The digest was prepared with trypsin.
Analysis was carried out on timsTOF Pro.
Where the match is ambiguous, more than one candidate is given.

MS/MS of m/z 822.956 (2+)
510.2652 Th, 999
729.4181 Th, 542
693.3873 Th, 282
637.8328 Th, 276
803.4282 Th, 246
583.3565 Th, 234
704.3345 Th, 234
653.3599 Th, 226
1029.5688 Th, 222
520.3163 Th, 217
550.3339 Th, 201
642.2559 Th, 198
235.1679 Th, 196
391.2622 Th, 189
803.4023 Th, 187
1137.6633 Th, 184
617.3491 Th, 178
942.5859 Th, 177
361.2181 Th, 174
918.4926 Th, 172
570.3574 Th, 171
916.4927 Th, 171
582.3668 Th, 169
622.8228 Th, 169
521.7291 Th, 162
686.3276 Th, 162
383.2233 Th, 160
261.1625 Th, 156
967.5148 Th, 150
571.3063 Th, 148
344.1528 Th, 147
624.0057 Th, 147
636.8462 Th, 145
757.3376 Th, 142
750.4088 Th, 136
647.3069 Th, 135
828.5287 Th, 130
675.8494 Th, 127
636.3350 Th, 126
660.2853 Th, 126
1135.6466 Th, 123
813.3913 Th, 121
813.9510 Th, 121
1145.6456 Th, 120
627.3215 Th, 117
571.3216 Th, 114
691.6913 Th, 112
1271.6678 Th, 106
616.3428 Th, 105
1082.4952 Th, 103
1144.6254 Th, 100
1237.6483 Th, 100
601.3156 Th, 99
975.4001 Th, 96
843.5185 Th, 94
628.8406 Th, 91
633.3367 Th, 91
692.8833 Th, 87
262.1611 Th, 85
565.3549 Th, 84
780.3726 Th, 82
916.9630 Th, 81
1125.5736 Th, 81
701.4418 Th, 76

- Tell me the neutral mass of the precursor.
  The calculation (m/z − 1.00728) × 2 returns 1643.897 Da.

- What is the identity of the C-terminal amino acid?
  Lysine (K).

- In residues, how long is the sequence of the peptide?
  Residue count: 14.

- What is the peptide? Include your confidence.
  1. FLLQNLLVGHPEHK - 99%

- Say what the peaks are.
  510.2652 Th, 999 y4
729.4181 Th, 542 b6
693.3873 Th, 282 ?
637.8328 Th, 276 ?
803.4282 Th, 246 y7
583.3565 Th, 234 ?
704.3345 Th, 234 y6
653.3599 Th, 226 ?
1029.5688 Th, 222 y9
520.3163 Th, 217 ?
550.3339 Th, 201 ?
642.2559 Th, 198 ?
235.1679 Th, 196 ?
391.2622 Th, 189 ?
803.4023 Th, 187 ?
1137.6633 Th, 184 ?
617.3491 Th, 178 ?
942.5859 Th, 177 ?
361.2181 Th, 174 ?
918.4926 Th, 172 ?
570.3574 Th, 171 ?
916.4927 Th, 171 y8
582.3668 Th, 169 ?
622.8228 Th, 169 ?
521.7291 Th, 162 ?
686.3276 Th, 162 y6-H2O
383.2233 Th, 160 ?
261.1625 Th, 156 b2
967.5148 Th, 150 ?
571.3063 Th, 148 ?
344.1528 Th, 147 ?
624.0057 Th, 147 ?
636.8462 Th, 145 ?
757.3376 Th, 142 ?
750.4088 Th, 136 ?
647.3069 Th, 135 y5
828.5287 Th, 130 ?
675.8494 Th, 127 ?
636.3350 Th, 126 y11^2
660.2853 Th, 126 ?
1135.6466 Th, 123 b10
813.3913 Th, 121 ?
813.9510 Th, 121 precursor-H2O^2
1145.6456 Th, 120 ?
627.3215 Th, 117 ?
571.3216 Th, 114 ?
691.6913 Th, 112 ?
1271.6678 Th, 106 y11
616.3428 Th, 105 b5
1082.4952 Th, 103 ?
1144.6254 Th, 100 ?
1237.6483 Th, 100 ?
601.3156 Th, 99 ?
975.4001 Th, 96 ?
843.5185 Th, 94 ?
628.8406 Th, 91 ?
633.3367 Th, 91 ?
692.8833 Th, 87 y12^2
262.1611 Th, 85 ?
565.3549 Th, 84 ?
780.3726 Th, 82 ?
916.9630 Th, 81 ?
1125.5736 Th, 81 ?
701.4418 Th, 76 ?

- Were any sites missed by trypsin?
  Missed sites: 0.

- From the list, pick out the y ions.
  y4, y5, y6, y7, y8, y9, y11 and y12.

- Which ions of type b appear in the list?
  b2, b5, b6 and b10.